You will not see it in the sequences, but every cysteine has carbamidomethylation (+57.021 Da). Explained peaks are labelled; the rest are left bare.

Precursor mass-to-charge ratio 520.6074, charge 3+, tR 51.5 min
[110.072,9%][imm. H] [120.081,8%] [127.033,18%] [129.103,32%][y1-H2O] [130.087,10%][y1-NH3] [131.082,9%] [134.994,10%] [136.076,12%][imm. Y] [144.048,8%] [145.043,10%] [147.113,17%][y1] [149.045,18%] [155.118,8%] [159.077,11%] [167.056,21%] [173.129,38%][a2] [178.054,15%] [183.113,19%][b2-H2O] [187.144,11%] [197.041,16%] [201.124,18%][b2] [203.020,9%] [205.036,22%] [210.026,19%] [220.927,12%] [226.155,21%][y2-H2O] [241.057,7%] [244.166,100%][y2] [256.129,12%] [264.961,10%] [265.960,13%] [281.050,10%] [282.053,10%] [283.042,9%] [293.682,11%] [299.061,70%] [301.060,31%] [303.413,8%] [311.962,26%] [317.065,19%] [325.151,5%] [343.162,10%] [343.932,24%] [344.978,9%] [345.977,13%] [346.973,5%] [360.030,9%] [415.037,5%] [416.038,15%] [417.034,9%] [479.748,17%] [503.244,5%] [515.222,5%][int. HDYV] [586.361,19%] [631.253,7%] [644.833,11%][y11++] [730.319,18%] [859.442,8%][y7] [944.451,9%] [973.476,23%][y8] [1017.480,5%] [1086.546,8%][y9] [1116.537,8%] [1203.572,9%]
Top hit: LSATTINTHDYVPK, 99%
Modifications: none; Precursor error: +0.8 ppm; Share of listed intensity explained: 33%; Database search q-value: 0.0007

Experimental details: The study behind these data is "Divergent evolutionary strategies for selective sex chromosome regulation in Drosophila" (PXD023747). The sample analysed here came from Drosophila virilis. Recorded for this sample: treatment: FLAG pull-down of MSL2vir-FLAG; extract: anti-FLAG affinity purification, on-bead tryptic digest. Proteins were subjected to digestion with trypsin. Note that the data were acquired on Q Exactive HF with HCD fragmentation.